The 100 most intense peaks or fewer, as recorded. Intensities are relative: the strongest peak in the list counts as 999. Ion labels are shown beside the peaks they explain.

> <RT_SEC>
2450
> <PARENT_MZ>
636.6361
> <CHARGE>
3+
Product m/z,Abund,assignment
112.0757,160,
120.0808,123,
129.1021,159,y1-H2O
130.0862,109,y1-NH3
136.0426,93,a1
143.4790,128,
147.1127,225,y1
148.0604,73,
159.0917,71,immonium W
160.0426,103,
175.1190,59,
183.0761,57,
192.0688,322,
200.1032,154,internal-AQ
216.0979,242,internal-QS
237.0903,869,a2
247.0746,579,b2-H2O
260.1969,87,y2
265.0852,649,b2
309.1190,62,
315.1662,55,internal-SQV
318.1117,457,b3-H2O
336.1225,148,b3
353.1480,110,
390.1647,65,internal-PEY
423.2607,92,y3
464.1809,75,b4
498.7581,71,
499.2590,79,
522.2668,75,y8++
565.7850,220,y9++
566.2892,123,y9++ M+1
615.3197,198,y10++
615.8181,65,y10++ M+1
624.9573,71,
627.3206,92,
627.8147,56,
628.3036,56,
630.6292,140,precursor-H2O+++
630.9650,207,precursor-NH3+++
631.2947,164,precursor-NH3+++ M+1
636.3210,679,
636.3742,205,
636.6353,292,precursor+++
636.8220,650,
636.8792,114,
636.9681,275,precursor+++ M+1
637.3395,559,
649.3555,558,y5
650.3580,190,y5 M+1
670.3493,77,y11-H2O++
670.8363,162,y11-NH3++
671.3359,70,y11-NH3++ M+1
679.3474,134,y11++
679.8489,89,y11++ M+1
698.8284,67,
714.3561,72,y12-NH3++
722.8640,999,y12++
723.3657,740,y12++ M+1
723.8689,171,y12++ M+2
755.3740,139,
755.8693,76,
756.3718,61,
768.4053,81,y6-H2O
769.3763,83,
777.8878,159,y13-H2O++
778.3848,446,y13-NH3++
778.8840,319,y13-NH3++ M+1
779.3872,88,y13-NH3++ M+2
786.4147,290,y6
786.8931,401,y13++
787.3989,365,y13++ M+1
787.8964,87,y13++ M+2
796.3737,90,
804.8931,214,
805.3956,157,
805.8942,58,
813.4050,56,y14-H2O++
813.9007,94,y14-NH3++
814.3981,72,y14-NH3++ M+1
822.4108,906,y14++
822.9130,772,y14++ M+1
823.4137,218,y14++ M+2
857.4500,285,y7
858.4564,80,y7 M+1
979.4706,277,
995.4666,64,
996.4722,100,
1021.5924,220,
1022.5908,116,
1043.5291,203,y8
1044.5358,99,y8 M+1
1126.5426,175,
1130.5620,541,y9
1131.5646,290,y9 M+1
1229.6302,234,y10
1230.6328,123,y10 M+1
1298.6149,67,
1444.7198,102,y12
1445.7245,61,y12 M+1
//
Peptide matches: {"M[+31.9898]TAQSQVSWAHPEYIK": "90%"}
Modifications: dioxidation on M1 | Molecular formula: C84H126N22O27S | Bonds covered: 13 of 15 | Organism: Caenorhabditis elegans | Neutral mass: 1906.886 Da | Order taken from the database: M1-T2, P12-E13

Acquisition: This sample is of Caenorhabditis elegans origin. The sample: treatment: BS3 cross-linking; dose: 0.5 mM BS3; extract: in-gel trypsin digest of cross-linked bands. Peptides were produced with trypsin as the protease. Source instrument: Orbitrap Ascend.